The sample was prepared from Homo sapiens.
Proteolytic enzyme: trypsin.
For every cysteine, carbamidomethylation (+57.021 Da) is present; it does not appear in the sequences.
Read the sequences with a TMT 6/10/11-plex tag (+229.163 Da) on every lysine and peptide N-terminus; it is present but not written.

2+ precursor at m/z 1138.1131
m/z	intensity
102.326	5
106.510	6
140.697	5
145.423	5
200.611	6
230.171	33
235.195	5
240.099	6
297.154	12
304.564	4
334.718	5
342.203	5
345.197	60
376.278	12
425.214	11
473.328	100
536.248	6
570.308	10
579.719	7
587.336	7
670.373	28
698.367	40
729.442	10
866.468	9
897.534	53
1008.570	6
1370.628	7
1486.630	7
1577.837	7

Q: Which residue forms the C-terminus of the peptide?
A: That is lysine (K).

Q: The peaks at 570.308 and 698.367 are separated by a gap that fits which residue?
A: They sit 128.059 apart, and that matches glutamine (Q) (residue mass 128.059).

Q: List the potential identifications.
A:
1. DPQQPAQQQQPAQQPK	99%

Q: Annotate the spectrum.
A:
* 230.17 = whole tag
* 297.15 = int. QPA
* 345.20 = b1
* 376.28 = y1
* 425.21 = int. QQPA
* 473.33 = y2
* 570.31 = b3
* 670.37 = a4
* 698.37 = b4
* 729.44 = y4
* 897.53 = y6
* 1008.57 = y7-NH3